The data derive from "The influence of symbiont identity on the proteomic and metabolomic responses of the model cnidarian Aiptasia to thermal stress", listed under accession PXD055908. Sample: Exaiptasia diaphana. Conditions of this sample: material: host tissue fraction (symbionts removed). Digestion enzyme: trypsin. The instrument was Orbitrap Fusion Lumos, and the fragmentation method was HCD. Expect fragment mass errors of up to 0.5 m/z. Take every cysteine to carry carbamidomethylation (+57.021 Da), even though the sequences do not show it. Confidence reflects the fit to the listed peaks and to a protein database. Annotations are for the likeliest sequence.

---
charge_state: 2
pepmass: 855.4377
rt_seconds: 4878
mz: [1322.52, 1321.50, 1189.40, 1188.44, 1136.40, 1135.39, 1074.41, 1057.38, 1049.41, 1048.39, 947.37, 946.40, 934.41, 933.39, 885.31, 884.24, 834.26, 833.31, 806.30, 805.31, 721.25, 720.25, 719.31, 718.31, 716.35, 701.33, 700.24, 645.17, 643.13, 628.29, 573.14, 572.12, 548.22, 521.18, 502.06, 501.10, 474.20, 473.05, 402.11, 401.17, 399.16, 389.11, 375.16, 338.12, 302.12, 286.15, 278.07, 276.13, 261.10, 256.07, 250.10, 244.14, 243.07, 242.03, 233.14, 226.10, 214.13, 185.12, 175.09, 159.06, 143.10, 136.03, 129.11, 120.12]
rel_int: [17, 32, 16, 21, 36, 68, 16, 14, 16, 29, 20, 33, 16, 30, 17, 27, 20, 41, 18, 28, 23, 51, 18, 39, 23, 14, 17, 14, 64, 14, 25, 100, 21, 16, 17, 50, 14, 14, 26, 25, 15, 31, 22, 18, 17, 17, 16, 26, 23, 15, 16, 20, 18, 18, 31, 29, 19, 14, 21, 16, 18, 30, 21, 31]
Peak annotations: 175.09 y_1 +R, 276.13 y_2 +T, 375.16 y_3 +V, 474.20 y_4 +V, 718.31 y_6 +PF, 805.31 y_7 +S, 933.39 y_8 +Q, 1048.39 y_9 +D, 1135.39 y_10 +S, 1321.50 y_11 +W, 261.10 b_2 +LF, 389.11 b_3 +Q, 243.07 b_2-18, 645.17 b_5-17, 233.14 a_2, 120.12 F immonium, 159.06 W immonium, 719.31 y_6 iso1, 806.30 y_7 iso1, 934.41 y_8 iso1, 1049.41 y_9 iso1, 1136.40 y_10 iso1, 1322.52 y_11 iso1
Hits: {"LFQWSDQSPFVVTR": "99%"}
Modified residues: none
Formula: C80H116N20O22
Monoisotopic mass: 1708.8573 Da
Error: +2.1 ppm
Source protein: Macrophage mannose receptor 1-like (A0A913YKT3)
Position in protein: 685-698
Protein's organism: Exaiptasia diaphana
Order not shown by the fragments: L1-F2, P9-F10